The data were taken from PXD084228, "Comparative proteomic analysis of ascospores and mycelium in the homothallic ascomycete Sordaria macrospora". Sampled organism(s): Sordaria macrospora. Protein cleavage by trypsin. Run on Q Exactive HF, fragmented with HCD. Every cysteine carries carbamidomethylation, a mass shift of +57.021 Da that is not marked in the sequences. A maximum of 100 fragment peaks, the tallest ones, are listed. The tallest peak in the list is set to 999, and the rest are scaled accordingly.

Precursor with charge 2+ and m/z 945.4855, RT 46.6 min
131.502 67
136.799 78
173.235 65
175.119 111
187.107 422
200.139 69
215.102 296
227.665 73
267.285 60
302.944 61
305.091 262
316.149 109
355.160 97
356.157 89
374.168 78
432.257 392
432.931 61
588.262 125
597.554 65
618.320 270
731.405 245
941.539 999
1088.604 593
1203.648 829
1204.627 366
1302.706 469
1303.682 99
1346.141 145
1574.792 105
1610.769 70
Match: DVTGSQVDFPIIADKER, 99%
Modified residues: none | Elemental formula: C82H132N22O29 | Explained intensity: 74% | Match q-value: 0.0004 | Taxon: Sordaria macrospora
Ion assignments:
- 175.119: y1
- 187.107: a2
- 215.102: b2
- 316.149: b3
- 355.160: b4-H2O
- 374.168: TGSQ internal
- 432.257: y3
- 588.262: b6
- 618.320: y5
- 731.405: y6
- 941.539: y8
- 1088.604: y9
- 1203.648: y10
- 1302.706: y11